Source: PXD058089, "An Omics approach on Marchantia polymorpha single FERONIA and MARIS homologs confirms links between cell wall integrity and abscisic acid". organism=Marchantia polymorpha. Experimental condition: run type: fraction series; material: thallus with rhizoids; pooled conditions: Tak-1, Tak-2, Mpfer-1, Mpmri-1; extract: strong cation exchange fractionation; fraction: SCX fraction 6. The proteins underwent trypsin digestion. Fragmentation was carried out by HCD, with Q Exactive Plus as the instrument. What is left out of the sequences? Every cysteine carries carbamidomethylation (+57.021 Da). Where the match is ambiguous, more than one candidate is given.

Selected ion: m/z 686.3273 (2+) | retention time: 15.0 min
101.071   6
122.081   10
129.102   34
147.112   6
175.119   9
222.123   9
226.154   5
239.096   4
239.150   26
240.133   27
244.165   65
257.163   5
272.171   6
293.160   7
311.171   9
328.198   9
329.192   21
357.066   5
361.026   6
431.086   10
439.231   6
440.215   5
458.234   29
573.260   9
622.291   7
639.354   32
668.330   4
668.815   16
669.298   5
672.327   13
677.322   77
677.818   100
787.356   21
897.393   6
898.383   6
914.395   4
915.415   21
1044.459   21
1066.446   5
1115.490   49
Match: QKAEQDVDEGPR
Probability: 99%
PTMs: none | Formula: C55H90N18O23 | Calculated monoisotopic mass: 1370.6426 Da | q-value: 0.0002 | Source protein: Thioredoxin domain-containing protein (AXG93_815s1360, A0A176W1I8) | Order taken from the database: none
Fragment ions:
101.071   6 (a1)
122.081   10 (?)
129.102   34 (?)
147.112   6 (?)
175.119   9 (y1)
222.123   9 (?)
226.154   5 (?)
239.096   4 (?)
239.150   26 (b2-H2O)
240.133   27 (b2-NH3)
244.165   65 (?)
257.163   5 (b2)
272.171   6 (y2)
293.160   7 (?)
311.171   9 (b3-NH3)
328.198   9 (b3)
329.192   21 (y3)
357.066   5 (?)
361.026   6 (?)
431.086   10 (?)
439.231   6 (b4-H2O)
440.215   5 (b4-NH3)
458.234   29 (y4)
573.260   9 (y5)
622.291   7 (y11^2+)
639.354   32 (?)
668.330   4 (?)
668.815   16 (?)
669.298   5 (?)
672.327   13 (y6)
677.322   77 (prec-H2O^2+)
677.818   100 (prec-NH3^2+)
787.356   21 (y7)
897.393   6 (b8-NH3)
898.383   6 (y8-NH3)
914.395   4 (?)
915.415   21 (y8)
1044.459   21 (y9)
1066.446   5 (?)
1115.490   49 (y10)